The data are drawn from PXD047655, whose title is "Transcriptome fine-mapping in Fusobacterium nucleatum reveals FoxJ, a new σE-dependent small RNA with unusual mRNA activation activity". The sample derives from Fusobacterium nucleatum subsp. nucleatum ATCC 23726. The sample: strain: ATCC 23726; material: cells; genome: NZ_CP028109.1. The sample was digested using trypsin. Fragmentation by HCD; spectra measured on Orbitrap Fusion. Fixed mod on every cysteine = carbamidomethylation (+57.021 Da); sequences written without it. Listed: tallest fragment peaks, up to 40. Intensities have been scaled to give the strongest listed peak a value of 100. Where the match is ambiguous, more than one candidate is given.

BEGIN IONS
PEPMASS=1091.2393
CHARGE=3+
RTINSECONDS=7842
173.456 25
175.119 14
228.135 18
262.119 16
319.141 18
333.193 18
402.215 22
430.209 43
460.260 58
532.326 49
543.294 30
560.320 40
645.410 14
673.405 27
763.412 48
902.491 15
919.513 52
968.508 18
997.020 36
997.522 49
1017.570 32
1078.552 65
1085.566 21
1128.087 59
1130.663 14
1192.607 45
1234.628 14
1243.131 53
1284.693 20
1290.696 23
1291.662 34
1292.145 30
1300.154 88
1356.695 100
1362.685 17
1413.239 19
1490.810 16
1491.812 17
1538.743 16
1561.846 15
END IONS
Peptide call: KGFNILNTEVYGGPILSTWFDRPLSFSGR, 0.99
Chemical formula: C152H227N39O42; Theoretical neutral mass: 3270.6826 Da; Share of listed intensity explained: 80%; Bond coverage: 14 of 28; Taxon: Fusobacterium nucleatum; Observed mass: 3270.696 Da
Fragment annotation: {"y1": 175.119, "int NI": 228.135, "int FN": 262.119, "int GFN": 319.141, "b3": 333.193, "b4-17": 430.209, "y8^2": 460.260, "a5": 532.326, "b5-17": 543.294, "b5": 560.320, "a6": 645.410, "b6": 673.405, "y7": 763.412, "b17^2": 902.491, "y8": 919.513, "y17^2": 968.508, "y18^2": 997.020, "y18^2 iso1": 997.522, "y19^2": 1078.552, "p-17^3": 1085.566, "y20^2": 1128.087, "y21^2": 1192.607, "y22-17^2": 1234.628, "y22^2": 1243.131, "y23^2": 1300.154, "y24^2": 1356.695, "y25^2": 1413.239, "y13-17": 1538.743}